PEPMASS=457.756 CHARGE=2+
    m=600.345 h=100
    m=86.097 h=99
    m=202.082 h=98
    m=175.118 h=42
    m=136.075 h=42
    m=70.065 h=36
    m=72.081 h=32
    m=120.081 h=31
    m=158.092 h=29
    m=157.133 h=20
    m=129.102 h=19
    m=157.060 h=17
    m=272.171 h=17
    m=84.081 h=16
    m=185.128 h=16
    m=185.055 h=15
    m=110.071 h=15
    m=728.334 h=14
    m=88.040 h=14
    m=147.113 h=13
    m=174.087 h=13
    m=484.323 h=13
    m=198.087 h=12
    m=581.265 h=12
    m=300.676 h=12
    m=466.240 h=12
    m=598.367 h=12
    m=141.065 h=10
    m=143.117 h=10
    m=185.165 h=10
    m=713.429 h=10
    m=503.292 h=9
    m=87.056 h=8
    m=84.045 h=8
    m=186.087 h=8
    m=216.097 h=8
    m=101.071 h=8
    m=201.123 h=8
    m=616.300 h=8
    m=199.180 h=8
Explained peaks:
ion	m/z
y1	175.118
y4	503.292
y5	600.345
y5^2	300.676
y6	713.429
b2	202.082
y1-NH3	158.092
b2-NH3	185.055
a2	174.087
internal TN-H2O	198.087
internal TN	216.097
Imm-P	70.065
Imm-L/I	86.097
Imm-N	87.056
Peptide candidates:
#1 SNIPTNLR 95%
Modified residues: none
Formula: C38H67N13O13
Share of listed intensity explained: 56%
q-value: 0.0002
Order not fixed by the main ion series: S1-N2, T5-L7

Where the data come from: Sample: Homo sapiens. Conditions of this sample: material: saliva. Digested with trypsin. Peptides were fragmented with HCD and the spectra were recorded on Q Exactive.